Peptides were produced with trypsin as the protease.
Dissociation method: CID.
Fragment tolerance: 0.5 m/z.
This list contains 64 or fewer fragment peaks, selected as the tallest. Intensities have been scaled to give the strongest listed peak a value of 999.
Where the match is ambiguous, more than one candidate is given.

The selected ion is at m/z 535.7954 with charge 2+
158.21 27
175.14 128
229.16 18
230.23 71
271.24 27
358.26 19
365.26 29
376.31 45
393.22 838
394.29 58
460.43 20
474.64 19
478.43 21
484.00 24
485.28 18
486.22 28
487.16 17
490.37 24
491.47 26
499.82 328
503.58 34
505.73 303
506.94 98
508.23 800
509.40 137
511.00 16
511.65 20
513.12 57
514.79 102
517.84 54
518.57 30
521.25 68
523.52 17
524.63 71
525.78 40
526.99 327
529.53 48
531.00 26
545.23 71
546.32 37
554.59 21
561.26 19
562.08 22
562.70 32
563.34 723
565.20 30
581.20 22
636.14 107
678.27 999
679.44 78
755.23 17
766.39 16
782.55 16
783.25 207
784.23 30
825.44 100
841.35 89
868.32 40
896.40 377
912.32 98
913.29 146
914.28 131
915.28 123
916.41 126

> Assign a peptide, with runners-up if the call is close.
1. [+229.1629]-YLGDFAR 98%

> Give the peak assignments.
y1: 175.14
a1: 365.26
y3 or b1: 393.22
a2: 478.43
y4: 508.23
y4 13C: 509.40
prec-H2O++: 526.99
b3-H2O: 545.23
b3: 563.34
y5: 565.20
y6: 678.27
y6 13C: 679.44
b5: 825.44
b6: 896.40

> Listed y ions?
y1, y4, y5 and y6.

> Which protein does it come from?
FAD-dependent oxidoreductase domain-containing protein 2 (Foxred2, Q3USW5), residues 119 to 125.